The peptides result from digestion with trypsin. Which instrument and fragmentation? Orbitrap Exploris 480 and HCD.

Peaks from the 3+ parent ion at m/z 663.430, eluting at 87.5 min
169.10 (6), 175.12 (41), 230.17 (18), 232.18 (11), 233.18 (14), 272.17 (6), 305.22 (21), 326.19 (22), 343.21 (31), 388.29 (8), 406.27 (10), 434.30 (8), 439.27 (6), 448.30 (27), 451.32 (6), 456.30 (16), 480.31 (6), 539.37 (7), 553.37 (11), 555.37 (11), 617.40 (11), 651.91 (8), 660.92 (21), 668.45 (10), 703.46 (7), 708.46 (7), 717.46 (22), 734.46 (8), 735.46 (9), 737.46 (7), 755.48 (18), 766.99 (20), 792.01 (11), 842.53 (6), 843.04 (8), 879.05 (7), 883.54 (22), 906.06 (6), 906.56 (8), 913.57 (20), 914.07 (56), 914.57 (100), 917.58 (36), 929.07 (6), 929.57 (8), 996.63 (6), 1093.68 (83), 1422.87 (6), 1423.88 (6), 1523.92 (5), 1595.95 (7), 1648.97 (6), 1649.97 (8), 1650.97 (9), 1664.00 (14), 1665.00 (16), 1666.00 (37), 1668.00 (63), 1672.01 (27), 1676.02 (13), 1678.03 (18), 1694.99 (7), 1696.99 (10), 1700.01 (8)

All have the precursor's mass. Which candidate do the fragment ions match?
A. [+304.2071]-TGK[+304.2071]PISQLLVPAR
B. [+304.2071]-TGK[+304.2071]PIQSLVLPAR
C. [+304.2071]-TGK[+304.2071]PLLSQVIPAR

Answer: B ([+304.2071]-TGK[+304.2071]PIQSLVLPAR).

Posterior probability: 0.99
Interpreted peaks:
175.12: y1
305.22: whole tag
326.19: y3-NH3
343.21: y3
406.27: b1
439.27: y4-NH3
448.30: b3++
456.30: y4
553.37: b5++
555.37: y5
617.40: b6++
651.91: b7-H2O++
660.92: b7++
668.45: y6
708.46: b8-H2O++
717.46: b8++
755.48: y7
766.99: b9++
792.01: y12++
883.54: y8
996.63: y9
1093.68: y10